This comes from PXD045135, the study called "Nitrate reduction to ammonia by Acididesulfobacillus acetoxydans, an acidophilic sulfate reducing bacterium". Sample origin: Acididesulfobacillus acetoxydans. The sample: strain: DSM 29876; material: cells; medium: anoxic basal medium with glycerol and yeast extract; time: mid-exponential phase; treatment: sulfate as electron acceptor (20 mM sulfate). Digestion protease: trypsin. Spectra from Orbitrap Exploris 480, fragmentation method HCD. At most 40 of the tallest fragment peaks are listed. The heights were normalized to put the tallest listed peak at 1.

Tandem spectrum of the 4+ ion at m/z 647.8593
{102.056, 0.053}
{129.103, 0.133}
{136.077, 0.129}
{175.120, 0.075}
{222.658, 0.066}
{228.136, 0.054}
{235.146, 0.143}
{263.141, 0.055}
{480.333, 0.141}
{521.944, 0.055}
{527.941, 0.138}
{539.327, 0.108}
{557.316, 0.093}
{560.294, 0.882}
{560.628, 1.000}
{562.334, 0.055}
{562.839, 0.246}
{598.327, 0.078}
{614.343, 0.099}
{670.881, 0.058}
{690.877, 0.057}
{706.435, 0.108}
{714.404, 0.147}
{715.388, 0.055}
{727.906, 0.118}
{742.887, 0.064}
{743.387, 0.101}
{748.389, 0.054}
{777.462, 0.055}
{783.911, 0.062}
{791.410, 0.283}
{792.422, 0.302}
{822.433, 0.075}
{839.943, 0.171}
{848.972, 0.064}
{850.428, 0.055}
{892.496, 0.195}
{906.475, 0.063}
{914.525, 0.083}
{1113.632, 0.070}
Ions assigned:
1113.632  y10+
557.316  y10++
614.343  y11++
670.881  y12++
727.906  y13++
792.422  y14++
848.972  y15++
906.475  y16++
480.333  b4+
706.435  b6+
777.462  b7+
892.496  b8+
822.433  b15++
129.103  y1-H2O+
783.911  y14-NH3++
839.943  y15-H2O++
175.120  b3-H2O++
102.056  E immonium
Proposed peptide: IRPLPEADLENLNPAEKLKDGQK (90%)
Elemental formula: C113H190N32O37
Calculated mass: 2587.3970 Da
Precursor error: +4.3 ppm
Bond coverage: 10 of 22
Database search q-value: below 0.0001
Source protein: Competence protein ComEA helix-hairpin-helix repeat region (DEACI_0014, A0A8S0WDN7)
Protein positions: 72-94
Protein's organism: Acididesulfobacillus acetoxydans
Observed mass: 2587.408 Da